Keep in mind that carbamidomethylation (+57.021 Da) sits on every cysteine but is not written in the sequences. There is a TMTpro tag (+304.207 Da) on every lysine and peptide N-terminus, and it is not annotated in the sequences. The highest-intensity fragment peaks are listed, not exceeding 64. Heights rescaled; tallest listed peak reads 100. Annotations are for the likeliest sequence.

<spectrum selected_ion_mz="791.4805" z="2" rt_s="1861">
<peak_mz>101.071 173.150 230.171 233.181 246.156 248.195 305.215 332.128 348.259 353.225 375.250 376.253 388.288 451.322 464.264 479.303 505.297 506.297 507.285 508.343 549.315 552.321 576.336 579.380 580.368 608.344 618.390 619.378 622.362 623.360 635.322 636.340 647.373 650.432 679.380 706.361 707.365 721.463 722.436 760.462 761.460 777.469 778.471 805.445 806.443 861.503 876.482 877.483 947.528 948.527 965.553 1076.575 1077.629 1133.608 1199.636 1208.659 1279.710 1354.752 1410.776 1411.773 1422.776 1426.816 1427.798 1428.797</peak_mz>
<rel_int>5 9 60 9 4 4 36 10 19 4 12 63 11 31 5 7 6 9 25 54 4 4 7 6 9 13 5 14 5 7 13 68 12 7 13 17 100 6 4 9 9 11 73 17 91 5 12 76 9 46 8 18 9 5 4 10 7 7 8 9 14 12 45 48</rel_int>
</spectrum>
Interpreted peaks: y1 +K 451.322, y2 +Q 579.380, y4 +AA 721.463, b1 +A 376.253, b2 +E 505.297, b3 +A 576.336, b4 +A 647.373, b5 +L 760.462, b6 +T 861.503, a1 348.259, a4 619.378, imm. Q 101.071, whole tag 305.215
Rank 1: AEAALTAAQK 90%
Mods: only the fixed ones | Chemical formula: C57[13C]14H122N14[15N]4O21 | Calculated mass: 1580.9383 Da | Intensity explained: 17% | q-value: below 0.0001 | Protein match: Junctophilin-3 (Jph3, Q9ET77) | Residues whose order the peaks leave open: none

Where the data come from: The material is from Mus musculus. Conditions of this sample: material: medial prefrontal cortex. The enzyme used for digestion was trypsin. Source instrument: Orbitrap Fusion Lumos.